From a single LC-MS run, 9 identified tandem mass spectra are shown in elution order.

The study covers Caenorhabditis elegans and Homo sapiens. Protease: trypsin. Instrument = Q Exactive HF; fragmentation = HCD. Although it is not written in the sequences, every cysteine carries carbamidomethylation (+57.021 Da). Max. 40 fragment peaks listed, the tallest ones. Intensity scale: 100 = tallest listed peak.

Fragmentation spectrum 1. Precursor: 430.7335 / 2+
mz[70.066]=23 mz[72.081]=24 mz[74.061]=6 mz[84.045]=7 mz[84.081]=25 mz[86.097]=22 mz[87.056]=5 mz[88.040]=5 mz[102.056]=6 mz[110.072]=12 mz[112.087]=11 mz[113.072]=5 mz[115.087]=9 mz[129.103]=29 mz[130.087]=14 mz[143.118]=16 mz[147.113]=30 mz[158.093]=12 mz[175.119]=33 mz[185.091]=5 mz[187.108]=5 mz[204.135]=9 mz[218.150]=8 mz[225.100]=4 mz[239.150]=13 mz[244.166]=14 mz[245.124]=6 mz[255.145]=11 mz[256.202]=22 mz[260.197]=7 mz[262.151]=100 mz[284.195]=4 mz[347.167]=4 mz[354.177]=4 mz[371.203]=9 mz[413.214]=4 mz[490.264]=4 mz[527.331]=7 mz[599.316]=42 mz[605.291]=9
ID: VRDIDSR (prob. 0.98)
Chemical formula: C34H61N13O13; Cleavages seen: 4 of 6; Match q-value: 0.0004; From protein: NADH dehydrogenase [ubiquinone] 1 beta subcomplex subunit 10 (ndub-10, Q93831); Position in protein: 23-29
Peaks accounted for: y1 (175.119), y2 (262.151), y4 (490.264), y5 (605.291), b3 (371.203), b5 (599.316), y1-NH3 (158.093), y2-NH3 (245.124), b2-NH3 (239.150), b3-NH3 (354.177), immonium V (72.081), immonium L/I (86.097), immonium D (88.040), immonium R-NH3 (112.087)

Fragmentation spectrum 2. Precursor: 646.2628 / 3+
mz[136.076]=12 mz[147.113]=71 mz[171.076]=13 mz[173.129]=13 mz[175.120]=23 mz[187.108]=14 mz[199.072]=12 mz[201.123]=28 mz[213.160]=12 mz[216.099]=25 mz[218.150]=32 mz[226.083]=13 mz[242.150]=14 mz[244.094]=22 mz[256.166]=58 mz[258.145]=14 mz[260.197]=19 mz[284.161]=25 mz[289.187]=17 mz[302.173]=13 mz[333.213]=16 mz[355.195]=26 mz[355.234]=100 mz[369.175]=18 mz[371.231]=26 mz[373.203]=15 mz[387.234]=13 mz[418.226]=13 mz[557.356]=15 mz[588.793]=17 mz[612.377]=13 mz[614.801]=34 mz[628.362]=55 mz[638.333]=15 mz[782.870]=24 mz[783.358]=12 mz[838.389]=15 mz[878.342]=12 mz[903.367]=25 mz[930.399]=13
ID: MSDRPVEDEDDDDAEAK (prob. 0.90)
Chemical formula: C75H117N21O37S; Cleavages seen: 6 of 16; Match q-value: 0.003; From protein: Importin N-terminal domain-containing protein (imb-3, Q9N5V3); Position in protein: 798-814
Peaks accounted for: y1 (147.113), y2 (218.150), y4 (418.226), y8 (878.342), y16++ (903.367), b8 (930.399), y2-NH3 (201.123)

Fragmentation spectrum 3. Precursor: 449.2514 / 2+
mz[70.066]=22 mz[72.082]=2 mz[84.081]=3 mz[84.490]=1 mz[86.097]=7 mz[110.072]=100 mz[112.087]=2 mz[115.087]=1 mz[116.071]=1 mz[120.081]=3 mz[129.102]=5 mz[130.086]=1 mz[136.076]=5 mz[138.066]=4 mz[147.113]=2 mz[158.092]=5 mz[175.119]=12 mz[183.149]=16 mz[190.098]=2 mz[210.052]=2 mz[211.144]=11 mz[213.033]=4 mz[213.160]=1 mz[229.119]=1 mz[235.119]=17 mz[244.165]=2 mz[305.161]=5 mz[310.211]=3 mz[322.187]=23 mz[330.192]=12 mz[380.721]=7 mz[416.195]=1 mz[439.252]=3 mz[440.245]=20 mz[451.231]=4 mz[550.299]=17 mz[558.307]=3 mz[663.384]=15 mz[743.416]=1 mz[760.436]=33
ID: HPLVEFR (prob. 0.99)
Chemical formula: C42H64N12O10; Cleavages seen: 6 of 6; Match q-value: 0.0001; From protein: Probable clathrin heavy chain 1 (chc-1, P34574); Position in protein: 1504-1510
Peaks accounted for: y1 (175.119), y2 (322.187), y3 (451.231), y4 (550.299), y5 (663.384), y6 (760.436), y6++ (380.721), b2 (235.119), y1-NH3 (158.092), y2-NH3 (305.161), y6-NH3 (743.416), b3-H2O (330.192), b5-H2O (558.307), prec-H2O++ (440.245), int. PL-CO (183.149), int. PL (211.144), int. LV (213.160), int. VE (229.119), int. PLV (310.211), int. PLVE (439.252), immonium P (70.066), immonium V (72.082), immonium L/I (86.097), immonium H (110.072), immonium R-NH3 (112.087), immonium F (120.081)

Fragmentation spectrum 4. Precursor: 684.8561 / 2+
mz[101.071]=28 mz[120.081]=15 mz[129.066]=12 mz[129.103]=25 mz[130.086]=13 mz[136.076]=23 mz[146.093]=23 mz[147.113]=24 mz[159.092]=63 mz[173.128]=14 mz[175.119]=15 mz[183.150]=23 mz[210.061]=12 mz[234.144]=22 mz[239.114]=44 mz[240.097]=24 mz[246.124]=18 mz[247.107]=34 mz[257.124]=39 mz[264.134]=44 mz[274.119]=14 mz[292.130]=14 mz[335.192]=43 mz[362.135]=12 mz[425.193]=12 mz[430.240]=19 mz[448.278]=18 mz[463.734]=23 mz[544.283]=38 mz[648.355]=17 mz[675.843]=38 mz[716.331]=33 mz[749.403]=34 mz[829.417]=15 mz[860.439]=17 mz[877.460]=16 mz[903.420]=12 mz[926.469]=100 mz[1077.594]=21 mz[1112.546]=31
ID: QYSLQTAEITSK (prob. 0.99)
Chemical formula: C59H97N15O22; Cleavages seen: 8 of 11; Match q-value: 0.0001; From protein: t-SNARE coiled-coil homology domain-containing protein (vti-1, O18230); Position in protein: 17-28
Peaks accounted for: y1 (147.113), y2 (234.144), y3 (335.192), y4 (448.278), y6 (648.355), y7 (749.403), y8 (877.460), b2 (292.130), y1-H2O (129.103), y1-NH3 (130.086), y8-NH3 (860.439), b2-H2O (274.119), b3-NH3 (362.135), b8-H2O (903.420), a1 (101.071), a2 (264.134), prec-H2O++ (675.843), immonium Y (136.076)
Apparently also in the isolation window: QQWPIGDNPSAR, 2+, precursor 684.84. Ions: y1 (175.119), b2 (257.124), y4 (430.240), y5 (544.283), y7 (716.331), y8 (829.417), y9 (926.469), y10 (1112.546)

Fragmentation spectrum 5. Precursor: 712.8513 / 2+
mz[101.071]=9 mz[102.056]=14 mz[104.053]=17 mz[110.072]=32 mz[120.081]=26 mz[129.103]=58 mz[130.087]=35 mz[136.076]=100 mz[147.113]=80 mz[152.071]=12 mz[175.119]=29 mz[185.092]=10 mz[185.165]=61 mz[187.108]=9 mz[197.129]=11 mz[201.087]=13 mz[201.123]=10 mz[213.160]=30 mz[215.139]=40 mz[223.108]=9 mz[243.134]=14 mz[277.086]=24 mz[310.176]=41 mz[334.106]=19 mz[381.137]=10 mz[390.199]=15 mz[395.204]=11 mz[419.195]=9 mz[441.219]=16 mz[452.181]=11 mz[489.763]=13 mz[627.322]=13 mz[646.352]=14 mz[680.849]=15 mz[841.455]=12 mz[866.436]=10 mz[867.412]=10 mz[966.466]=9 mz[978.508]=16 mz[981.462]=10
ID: M(ox)EGIHTLSVMYK (prob. 0.99)
Chemical formula: C62H101N15O19S2; Cleavages seen: 8 of 11; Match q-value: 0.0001; From protein: Calponin-homology (CH) domain-containing protein (fln-1, U4PBJ9); Position in protein: 1822-1833
Peaks accounted for: y1 (147.113), y2 (310.176), y3 (441.219), y5 (627.322), y7 (841.455), y8 (978.508), y8++ (489.763), b2 (277.086), b3 (334.106), y1-H2O (129.103), y1-NH3 (130.087), b8-H2O (867.412), b9-H2O (966.466), prec-CH4SO++ (680.849), int. SV (187.108), int. TL-H2O (197.129), int. LS (201.123), int. TL (215.139), immonium E (102.056), immonium M (104.053), immonium H (110.072), immonium Y (136.076)

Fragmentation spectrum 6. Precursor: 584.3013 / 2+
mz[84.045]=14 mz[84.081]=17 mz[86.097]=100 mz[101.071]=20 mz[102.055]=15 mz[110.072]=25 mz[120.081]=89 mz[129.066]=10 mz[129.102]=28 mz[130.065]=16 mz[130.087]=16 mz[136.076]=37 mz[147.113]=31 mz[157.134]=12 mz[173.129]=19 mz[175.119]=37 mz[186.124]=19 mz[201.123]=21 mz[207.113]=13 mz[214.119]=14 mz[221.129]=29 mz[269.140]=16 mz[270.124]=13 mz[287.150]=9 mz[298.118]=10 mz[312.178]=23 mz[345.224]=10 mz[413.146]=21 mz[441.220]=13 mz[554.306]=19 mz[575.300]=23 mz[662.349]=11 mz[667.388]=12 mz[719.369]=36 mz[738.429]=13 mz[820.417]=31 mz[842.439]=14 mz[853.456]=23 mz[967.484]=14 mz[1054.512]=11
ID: QWDALLEHR (prob. 0.99)
Chemical formula: C52H78N16O15; Cleavages seen: 7 of 8; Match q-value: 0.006; From protein: Cation-transporting P-type ATPase N-terminal domain-containing protein (catp-3, O16331); Position in protein: 710-718
Peaks accounted for: y1 (175.119), y2 (312.178), y3 (441.220), y4 (554.306), y5 (667.388), y6 (738.429), y7 (853.456), y4-NH3++ (269.140), b2-NH3 (298.118), b3-NH3 (413.146), a1 (101.071), a2 (287.150), prec-H2O++ (575.300), immonium E-H2O (84.045), immonium L/I (86.097), immonium E (102.055), immonium H (110.072)

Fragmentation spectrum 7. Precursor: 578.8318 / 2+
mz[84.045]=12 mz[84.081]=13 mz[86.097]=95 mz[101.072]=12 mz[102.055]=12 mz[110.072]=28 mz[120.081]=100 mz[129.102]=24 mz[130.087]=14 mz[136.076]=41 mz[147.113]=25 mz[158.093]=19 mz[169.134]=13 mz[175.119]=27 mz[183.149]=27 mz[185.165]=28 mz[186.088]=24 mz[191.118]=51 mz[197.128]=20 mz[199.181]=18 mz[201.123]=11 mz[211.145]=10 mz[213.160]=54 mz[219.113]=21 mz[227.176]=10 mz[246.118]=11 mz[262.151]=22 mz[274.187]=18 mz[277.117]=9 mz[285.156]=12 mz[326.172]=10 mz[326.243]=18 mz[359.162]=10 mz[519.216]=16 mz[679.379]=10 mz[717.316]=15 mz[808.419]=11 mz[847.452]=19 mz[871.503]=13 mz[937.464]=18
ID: VPIDISLNASK (prob. 0.90)
Chemical formula: C51H89N13O17; Cleavages seen: 3 of 10; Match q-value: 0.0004; From protein: Nuclear export mediator factor NEMF (CELE_Y82E9BR.18, Q9BKR5); Position in protein: 425-435
Peaks accounted for: y1 (147.113), y8 (847.452), b2 (197.128), y1-H2O (129.102), y1-NH3 (130.087), a2 (169.134), int. PID (326.172), immonium K-NH3 (84.081), immonium L/I (86.097)

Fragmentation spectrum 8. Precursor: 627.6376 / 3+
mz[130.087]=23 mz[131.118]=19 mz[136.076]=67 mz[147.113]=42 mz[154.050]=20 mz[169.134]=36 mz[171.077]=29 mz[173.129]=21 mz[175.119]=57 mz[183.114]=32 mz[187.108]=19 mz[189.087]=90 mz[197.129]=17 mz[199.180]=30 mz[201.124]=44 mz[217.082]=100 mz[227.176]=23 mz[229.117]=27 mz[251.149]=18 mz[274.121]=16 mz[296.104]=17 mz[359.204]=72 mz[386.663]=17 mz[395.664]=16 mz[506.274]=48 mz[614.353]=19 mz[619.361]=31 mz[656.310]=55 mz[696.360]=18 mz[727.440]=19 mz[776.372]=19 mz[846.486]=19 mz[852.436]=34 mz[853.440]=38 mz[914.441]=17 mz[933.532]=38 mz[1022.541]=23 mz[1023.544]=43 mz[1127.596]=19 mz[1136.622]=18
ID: SELCYTGHSNLLFPSR (prob. 0.99)
Chemical formula: C82H125N23O26S; Cleavages seen: 9 of 15; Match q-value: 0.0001; From protein: Mab-21 domain-containing protein (C17H12.2, O45086); Position in protein: 341-356
Peaks accounted for: y1 (175.119), y3 (359.204), y4 (506.274), y5 (619.361), y7 (846.486), y10 (1127.596), y12++ (696.360), y13++ (776.372), b2 (217.082), a2 (189.087), int. LL-CO (199.180), int. LL (227.176), int. LC (274.121), immonium Y (136.076)

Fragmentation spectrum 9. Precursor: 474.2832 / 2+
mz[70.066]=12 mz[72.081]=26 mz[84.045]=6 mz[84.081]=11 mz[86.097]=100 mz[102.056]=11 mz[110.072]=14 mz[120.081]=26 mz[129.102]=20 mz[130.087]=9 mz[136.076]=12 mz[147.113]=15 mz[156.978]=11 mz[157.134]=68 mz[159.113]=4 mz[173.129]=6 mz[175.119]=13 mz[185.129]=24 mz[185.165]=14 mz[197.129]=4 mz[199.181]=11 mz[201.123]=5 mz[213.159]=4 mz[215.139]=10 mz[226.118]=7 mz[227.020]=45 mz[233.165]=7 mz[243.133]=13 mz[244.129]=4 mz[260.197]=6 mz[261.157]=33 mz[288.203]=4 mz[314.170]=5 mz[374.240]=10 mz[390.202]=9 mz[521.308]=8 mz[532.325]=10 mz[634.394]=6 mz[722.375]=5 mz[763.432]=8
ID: ALELFINK (prob. 0.99)
Chemical formula: C45H74N10O12; Cleavages seen: 6 of 7; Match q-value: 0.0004; From protein: Sorting nexin-3 (snx-3, Q9XW41); Position in protein: 121-128
Peaks accounted for: y1 (147.113), y2 (261.157), y3 (374.240), y4 (521.308), y5 (634.394), y6 (763.432), b2 (185.129), b3 (314.170), y1-H2O (129.102), y1-NH3 (130.087), y2-NH3 (244.129), a2 (157.134), int. LE-CO (215.139), int. LE (243.133), int. ELF (390.202), immonium E-H2O (84.045), immonium K-NH3 (84.081), immonium L/I (86.097), immonium E (102.056), immonium F (120.081)